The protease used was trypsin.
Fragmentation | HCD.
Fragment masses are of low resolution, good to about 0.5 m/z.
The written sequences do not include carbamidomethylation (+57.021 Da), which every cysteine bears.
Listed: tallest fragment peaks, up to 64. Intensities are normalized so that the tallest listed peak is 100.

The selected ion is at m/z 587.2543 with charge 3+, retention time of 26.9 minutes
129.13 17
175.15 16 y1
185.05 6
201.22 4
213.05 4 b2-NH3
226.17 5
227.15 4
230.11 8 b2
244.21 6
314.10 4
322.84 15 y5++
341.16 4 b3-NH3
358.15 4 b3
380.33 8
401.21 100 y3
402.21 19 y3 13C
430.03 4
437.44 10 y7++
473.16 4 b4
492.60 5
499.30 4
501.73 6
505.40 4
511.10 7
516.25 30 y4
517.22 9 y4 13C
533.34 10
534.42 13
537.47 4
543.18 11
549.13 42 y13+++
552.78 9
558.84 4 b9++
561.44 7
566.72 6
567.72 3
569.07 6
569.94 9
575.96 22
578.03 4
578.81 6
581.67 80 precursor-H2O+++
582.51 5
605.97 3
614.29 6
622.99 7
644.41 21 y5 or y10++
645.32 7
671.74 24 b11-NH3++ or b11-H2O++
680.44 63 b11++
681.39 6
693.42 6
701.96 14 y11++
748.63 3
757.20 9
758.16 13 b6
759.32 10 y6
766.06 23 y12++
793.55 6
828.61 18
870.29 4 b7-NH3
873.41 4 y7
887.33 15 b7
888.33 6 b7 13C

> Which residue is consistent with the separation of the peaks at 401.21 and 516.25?
Gap 115.04: aspartate (D), residue mass 115.03.

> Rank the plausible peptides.
DNQDREENDKDPER
Probability correct: 0.99

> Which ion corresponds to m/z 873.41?
The m/z 873.41 peak is y7, meaning the last 7 residues (NDKDPER), charge 1+.

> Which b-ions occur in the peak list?
b2, b3, b4, b6, b7, b9 and b11.